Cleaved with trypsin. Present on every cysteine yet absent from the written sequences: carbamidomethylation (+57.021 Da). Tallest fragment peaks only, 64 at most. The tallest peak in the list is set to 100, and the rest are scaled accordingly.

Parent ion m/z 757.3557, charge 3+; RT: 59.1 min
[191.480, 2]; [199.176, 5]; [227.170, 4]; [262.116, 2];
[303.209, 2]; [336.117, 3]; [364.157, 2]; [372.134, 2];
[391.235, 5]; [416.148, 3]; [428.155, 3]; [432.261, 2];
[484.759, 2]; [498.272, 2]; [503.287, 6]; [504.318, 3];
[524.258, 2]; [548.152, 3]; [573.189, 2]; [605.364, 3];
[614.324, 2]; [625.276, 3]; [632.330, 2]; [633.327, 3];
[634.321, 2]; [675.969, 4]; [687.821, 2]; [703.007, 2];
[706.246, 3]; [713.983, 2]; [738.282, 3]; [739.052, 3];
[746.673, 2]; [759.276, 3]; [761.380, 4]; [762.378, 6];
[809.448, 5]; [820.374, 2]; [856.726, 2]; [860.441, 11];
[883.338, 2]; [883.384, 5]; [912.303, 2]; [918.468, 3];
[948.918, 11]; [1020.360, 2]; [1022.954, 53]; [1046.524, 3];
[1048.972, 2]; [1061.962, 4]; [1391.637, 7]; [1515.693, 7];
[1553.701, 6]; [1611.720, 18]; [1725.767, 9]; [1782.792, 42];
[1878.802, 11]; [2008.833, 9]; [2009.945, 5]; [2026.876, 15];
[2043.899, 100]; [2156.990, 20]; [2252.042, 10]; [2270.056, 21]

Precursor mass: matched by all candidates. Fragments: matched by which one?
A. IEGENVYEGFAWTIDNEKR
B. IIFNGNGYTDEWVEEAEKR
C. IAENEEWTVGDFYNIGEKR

B, IIFNGNGYTDEWVEEAEKR.

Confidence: 99%
Identified fragments: [(303.209, "y2+"), (432.261, "y3+"), (503.287, "y4+"), (632.330, "y5+"), (761.380, "y6+"), (860.441, "y7+"), (1046.524, "y8+"), (1391.637, "y11+"), (1611.720, "y13+"), (1725.767, "y14+"), (1782.792, "y15+"), (948.918, "y16++"), (2043.899, "y17+"), (2156.990, "y18+"), (614.324, "y5-H2O+"), (687.821, "y11-NH3++"), (883.384, "y15-NH3++"), (1878.802, "y16-H2O+"), (2026.876, "y17-NH3+"), (2270.056, "parent+"), (262.116, "int. FN")]